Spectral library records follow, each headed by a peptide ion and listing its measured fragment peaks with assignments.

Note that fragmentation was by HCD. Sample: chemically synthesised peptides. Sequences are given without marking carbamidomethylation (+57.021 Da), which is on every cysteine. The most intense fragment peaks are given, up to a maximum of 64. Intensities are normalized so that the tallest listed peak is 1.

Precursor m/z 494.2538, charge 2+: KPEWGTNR
- 859.405 | 1.00 "y7"
- 633.310 | 0.45 "y5"
- 430.206 | 0.44 "y7++"
- 485.743 | 0.40 "precursor-NH3++"
- 762.353 | 0.38 "y6"
- 485.249 | 0.26 "precursor-H2O++"
- 447.230 | 0.18 "y4"
- 129.102 | 0.15
- 226.155 | 0.14 "b2"
- 227.102 | 0.11 "internal PE"
- 337.187 | 0.10 "b3-H2O"
- 199.108 | 0.07 "internal PE-CO"
- 175.119 | 0.07 "y1"
- 209.128 | 0.05 "b2-NH3"
- 355.197 | 0.04 "b3"
- 842.386 | 0.04 "y7-NH3"
- 476.738 | 0.04
- 744.348 | 0.03 "y6-H2O"
- 413.180 | 0.03 "internal PEW"
- 421.203 | 0.03 "y7-H2O++"
- 541.273 | 0.02 "b4"
- 616.284 | 0.02 "y5-NH3"
- 208.144 | 0.02 "b2-H2O"
- 699.364 | 0.02
- 770.414 | 0.02
- 165.139 | 0.02
- 841.391 | 0.02 "y7-H2O"
- 320.161 | 0.02
- 101.108 | 0.02 "a1"
- 390.212 | 0.02 "y3"
- 745.336 | 0.02
- 217.083 | 0.02
- 272.136 | 0.02 "y2-NH3"
- 832.426 | 0.01
- 887.400 | 0.01
- 496.243 | 0.01
- 815.389 | 0.01
- 476.238 | 0.01
- 288.119 | 0.01
- 813.387 | 0.01 "b7"
- 465.246 | 0.01
- 554.306 | 0.01
- 298.118 | 0.01
- 189.087 | 0.01
- 112.087 | 0.01 "immonium R-NH3"
- 421.699 | 0.01
- 338.178 | 0.01
- 111.091 | 0.01
Est. probability: 99%

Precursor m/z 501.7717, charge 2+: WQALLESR
- 159.092 | 1.00 "immonium W"
- 688.398 | 0.97 "y6"
- 170.060 | 0.96
- 799.431 | 0.59 "y7-NH3"
- 262.151 | 0.42 "y2"
- 816.457 | 0.29 "y7"
- 617.361 | 0.26 "y5"
- 298.118 | 0.26 "b2-NH3"
- 204.113 | 0.24
- 504.277 | 0.20 "y4"
- 175.119 | 0.16 "y1"
- 187.087 | 0.16
- 132.081 | 0.14
- 315.145 | 0.13 "b2"
- 391.193 | 0.11 "y3"
- 888.479 | 0.08
- 702.377 | 0.08
- 603.310 | 0.07
- 245.124 | 0.07 "y2-NH3"
- 215.118 | 0.07
- 399.726 | 0.07 "y7-H2O++"
- 130.065 | 0.06
- 488.284 | 0.06
- 356.156 | 0.06
- 386.183 | 0.05 "b3"
- 871.463 | 0.05
- 185.128 | 0.05 "internal AL"
- 158.093 | 0.05 "y1-NH3"
- 324.133 | 0.05
- 352.127 | 0.05
- 225.102 | 0.05
- 243.134 | 0.04 "internal LE"
- 298.211 | 0.04 "internal ALL"
- 374.167 | 0.04 "y3-NH3"
- 798.449 | 0.04 "y7-H2O"
- 181.061 | 0.04
- 487.250 | 0.04 "y4-NH3"
- 173.128 | 0.04
- 201.123 | 0.03
- 287.151 | 0.03 "a2"
- 670.388 | 0.03 "y6-H2O"
- 381.249 | 0.03
- 409.244 | 0.03
- 253.096 | 0.03
- 313.188 | 0.03 "internal QAL"
- 671.379 | 0.02
- 239.082 | 0.02
- 270.122 | 0.02
- 200.103 | 0.02 "internal QA"
- 157.134 | 0.02 "internal AL-CO"
- 359.240 | 0.02
- 282.180 | 0.02
- 182.093 | 0.02
- 199.180 | 0.02 "internal LL-CO"
- 227.174 | 0.02 "internal LL"
- 373.182 | 0.02 "y3-H2O"
- 147.113 | 0.02
- 369.157 | 0.02 "b3-NH3"
- 427.256 | 0.02 "internal ALLE"
- 129.102 | 0.02
- 136.076 | 0.02
- 198.091 | 0.02
- 854.432 | 0.02
- 183.113 | 0.02
Est. probability: 99%

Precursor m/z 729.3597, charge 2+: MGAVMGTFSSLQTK
- 260.106 | 1.00 "b3"
- 968.504 | 0.70 "y9"
- 1099.545 | 0.67 "y10"
- 331.180 | 0.38 "a4"
- 189.069 | 0.31 "b2"
- 359.174 | 0.23 "b4"
- 810.435 | 0.18 "y7"
- 663.367 | 0.18 "y6"
- 911.483 | 0.13 "y8"
- 376.219 | 0.12 "y3"
- 228.134 | 0.11 "internal GAV"
- 950.493 | 0.11 "y9-H2O"
- 397.190 | 0.10
- 576.336 | 0.10 "y5"
- 1081.534 | 0.10 "y10-H2O"
- 1198.614 | 0.10 "y11"
- 489.304 | 0.08 "y4"
- 391.145 | 0.08
- 414.217 | 0.07
- 248.161 | 0.07 "y2"
- 298.122 | 0.06
- 358.208 | 0.06 "y3-H2O"
- 143.118 | 0.06 "internal AV-CO"
- 1326.668 | 0.04 "y13"
- 203.121 | 0.04 "internal VM-CO"
- 711.348 | 0.04
- 462.220 | 0.04 "a5"
- 320.109 | 0.04
- 301.128 | 0.03
- 232.112 | 0.03 "a3"
- 231.116 | 0.03 "internal VM"
- 369.196 | 0.03
- 490.214 | 0.03 "b5"
- 283.176 | 0.03
- 266.149 | 0.03
- 314.152 | 0.03
- 706.321 | 0.03
- 200.140 | 0.02
- 541.271 | 0.02 "y10-H2O++"
- 155.117 | 0.02
- 575.294 | 0.02
- 147.113 | 0.02 "y1"
- 630.281 | 0.02
- 701.360 | 0.02
- 161.074 | 0.02 "a2"
- 416.201 | 0.02
- 288.133 | 0.02
- 499.239 | 0.02
- 475.753 | 0.02 "y9-H2O++"
- 171.113 | 0.02 "internal AV"
- 363.151 | 0.02
- 447.241 | 0.02 "y8-H2O++"
- 557.271 | 0.02
- 317.129 | 0.02
- 388.159 | 0.02
- 183.113 | 0.02
- 893.476 | 0.02 "y8-H2O"
- 852.395 | 0.02
- 129.102 | 0.02 "y1-H2O"
- 703.339 | 0.02
- 1180.608 | 0.02 "y11-H2O"
- 590.805 | 0.02 "y11-H2O++"
- 646.311 | 0.02
- 600.314 | 0.02
Est. probability: 99%